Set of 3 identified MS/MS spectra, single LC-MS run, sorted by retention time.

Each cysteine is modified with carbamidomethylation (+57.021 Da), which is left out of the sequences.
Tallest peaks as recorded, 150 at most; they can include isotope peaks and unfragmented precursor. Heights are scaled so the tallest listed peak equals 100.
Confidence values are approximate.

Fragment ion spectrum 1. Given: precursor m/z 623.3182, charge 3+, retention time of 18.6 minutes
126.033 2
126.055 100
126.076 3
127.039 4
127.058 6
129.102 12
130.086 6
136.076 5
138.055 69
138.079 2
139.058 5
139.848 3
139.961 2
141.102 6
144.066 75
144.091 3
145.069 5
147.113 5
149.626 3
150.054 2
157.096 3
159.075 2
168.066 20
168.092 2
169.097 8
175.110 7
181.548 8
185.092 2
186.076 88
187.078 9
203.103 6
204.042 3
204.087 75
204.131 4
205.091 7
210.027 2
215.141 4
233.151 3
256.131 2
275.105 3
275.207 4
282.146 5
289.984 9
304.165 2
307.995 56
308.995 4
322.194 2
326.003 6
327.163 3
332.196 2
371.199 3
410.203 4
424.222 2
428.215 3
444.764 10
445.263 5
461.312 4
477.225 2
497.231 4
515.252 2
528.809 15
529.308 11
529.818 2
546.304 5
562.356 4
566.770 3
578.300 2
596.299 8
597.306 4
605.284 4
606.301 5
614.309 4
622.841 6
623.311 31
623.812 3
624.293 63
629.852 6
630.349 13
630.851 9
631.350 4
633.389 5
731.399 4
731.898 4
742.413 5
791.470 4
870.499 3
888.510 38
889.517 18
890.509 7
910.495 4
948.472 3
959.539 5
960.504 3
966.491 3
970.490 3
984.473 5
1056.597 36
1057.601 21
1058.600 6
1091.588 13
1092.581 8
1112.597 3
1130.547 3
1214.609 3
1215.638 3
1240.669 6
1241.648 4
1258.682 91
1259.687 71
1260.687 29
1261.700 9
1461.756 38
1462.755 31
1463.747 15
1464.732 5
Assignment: TTPAPGTATSVKK, carrying O-linked sugar of composition HexNAc3 (+609.238 Da) at an undetermined site
ID confidence: good, 90%
Measured neutral mass: 1866.933 Da
Ions assigned: y1-18 129.10 | y1-17 130.09 | HexNAc fragment oxonium 138.06 | HexNAc fragment oxonium 13C 139.06 | internal PA-28 141.10 | HexNAc fragment oxonium 144.07 | HexNAc fragment oxonium 13C 145.07 | y1 147.11 | internal GT 159.08 | HexNAc-2H2O oxonium 168.07 | internal PA 169.10 | a2 175.11 | b2-18 185.09 | HexNAc-H2O oxonium 186.08 | HexNAc-H2O oxonium 13C 187.08 | b2 203.10 | HexNAc oxonium 204.09 | HexNAc oxonium 13C 205.09 | internal PGT 256.13 | y2 275.21 | b3-18 282.15 | b4 371.20 | internal PAPGT 424.22 | internal PGTAT 428.22 | y9(2+) 444.76 | y9(2+) 13C 445.26 | y4 461.31 | y11(2+) 528.81 | y11(2+) 13C 529.31 | y5 562.36 | Y0(2+) 629.85 | y6 633.39 | Y1(2+) 731.40 | Y1(2+) 13C 731.90 | y8 791.47 | y9-18 870.50 | y9 888.51 | y9 13C 889.52 | y10 959.54 | b11-18 966.49 | y11 1056.60 | y11 13C 1057.60 | y11 13C2 1058.60 | b12 1112.60 | Y0 1258.68 | Y0 13C 1259.69 | Y0 13C2 1260.69 | Y0 13C3 1261.70 | Y1 1461.76 | Y1 13C 1462.76 | Y1 13C2 1463.75

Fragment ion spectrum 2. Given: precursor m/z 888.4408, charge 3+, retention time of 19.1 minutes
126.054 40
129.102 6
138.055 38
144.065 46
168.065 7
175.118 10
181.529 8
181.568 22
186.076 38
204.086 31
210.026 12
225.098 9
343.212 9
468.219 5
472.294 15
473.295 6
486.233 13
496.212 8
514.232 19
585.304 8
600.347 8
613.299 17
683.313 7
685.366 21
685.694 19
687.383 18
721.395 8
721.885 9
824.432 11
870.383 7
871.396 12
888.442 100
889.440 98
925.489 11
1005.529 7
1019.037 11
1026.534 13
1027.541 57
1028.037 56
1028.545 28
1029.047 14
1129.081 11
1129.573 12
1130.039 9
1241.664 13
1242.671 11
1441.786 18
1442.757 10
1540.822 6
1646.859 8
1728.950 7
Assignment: TSTSHVSISKTTHSQPVTR with O-linked sugar of composition HexNAc3 (+609.238 Da) (unlocalised)
ID confidence: good, 90%
Measured neutral mass: 2662.301 Da
Ions assigned: HexNAc fragment oxonium 138.06 | HexNAc fragment oxonium 144.07 | HexNAc-2H2O oxonium 168.07 | y1 175.12 | HexNAc-H2O oxonium 186.08 | HexNAc oxonium 204.09 | internal SH 225.10 | y4 472.29 | y4 13C 473.30 | a5 486.23 | b5-18 496.21 | b5 514.23 | a6 585.30 | y5 600.35 | b6 613.30 | Y0(3+) 685.37 | y6 687.38 | y13(2+) 721.40 | y7 824.43 | parent(3+) 888.44 | y8 925.49 | y9 1026.53 | Y0(2+) 1027.54 | Y0(2+) 13C 1028.04 | Y0(2+) 13C2 1028.55 | Y0(2+) 13C3 1029.05 | Y1(2+) 1129.08 | Y1(2+) 13C 1129.57 | y11 1241.66 | y11 13C 1242.67 | y13 1441.79 | y14 1540.82

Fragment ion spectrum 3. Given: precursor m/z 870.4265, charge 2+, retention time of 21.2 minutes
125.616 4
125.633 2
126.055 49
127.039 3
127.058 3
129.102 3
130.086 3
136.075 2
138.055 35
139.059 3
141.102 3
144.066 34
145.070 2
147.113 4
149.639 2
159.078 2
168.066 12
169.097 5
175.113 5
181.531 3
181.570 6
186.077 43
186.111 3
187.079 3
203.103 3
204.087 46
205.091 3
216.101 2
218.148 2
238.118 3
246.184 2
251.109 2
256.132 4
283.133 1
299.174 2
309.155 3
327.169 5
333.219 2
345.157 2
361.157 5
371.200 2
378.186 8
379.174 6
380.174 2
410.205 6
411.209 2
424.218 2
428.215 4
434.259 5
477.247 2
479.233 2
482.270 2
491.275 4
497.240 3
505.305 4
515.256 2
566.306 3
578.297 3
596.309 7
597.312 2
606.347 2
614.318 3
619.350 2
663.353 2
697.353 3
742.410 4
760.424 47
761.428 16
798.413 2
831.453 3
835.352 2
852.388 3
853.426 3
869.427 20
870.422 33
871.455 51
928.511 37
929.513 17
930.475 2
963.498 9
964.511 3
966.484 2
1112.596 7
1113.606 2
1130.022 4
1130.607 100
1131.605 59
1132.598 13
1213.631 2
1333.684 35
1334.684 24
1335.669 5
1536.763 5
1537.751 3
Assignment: TTPAPGTATSVK with O-linked sugar of composition HexNAc3 (+609.238 Da) (unlocalised)
ID confidence: good, 90%
Measured neutral mass: 1738.838 Da
Ions assigned: y1-18 129.10 | y1-17 130.09 | HexNAc fragment oxonium 138.06 | HexNAc fragment oxonium 13C 139.06 | internal PA-28 141.10 | HexNAc fragment oxonium 144.07 | HexNAc fragment oxonium 13C 145.07 | y1 147.11 | internal GT 159.08 | HexNAc-2H2O oxonium 168.07 | internal PA 169.10 | HexNAc-H2O oxonium 186.08 | HexNAc-H2O oxonium 13C 187.08 | b2 203.10 | HexNAc oxonium 204.09 | HexNAc oxonium 13C 205.09 | internal PGT-18 238.12 | y2 246.18 | internal PGT 256.13 | internal APGT 327.17 | y3 333.22 | b4 371.20 | internal PAPGT 424.22 | internal PGTAT 428.22 | y4 434.26 | y5 505.31 | y6 606.35 | b8 697.35 | y8-18 742.41 | y8 760.42 | y8 13C 761.43 | b9 798.41 | y9 831.45 | y10 928.51 | y10 13C 929.51 | b11-18 966.48 | Y0 1130.61 | Y0 13C 1131.61 | Y1 1333.68 | Y1 13C 1334.68

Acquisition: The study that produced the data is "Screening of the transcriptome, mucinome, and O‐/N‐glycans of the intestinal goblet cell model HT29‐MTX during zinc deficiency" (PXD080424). The sample is from Homo sapiens. Digestion was done with trypsin. Peptides were fragmented with HCD and the spectra were recorded on Orbitrap Eclipse.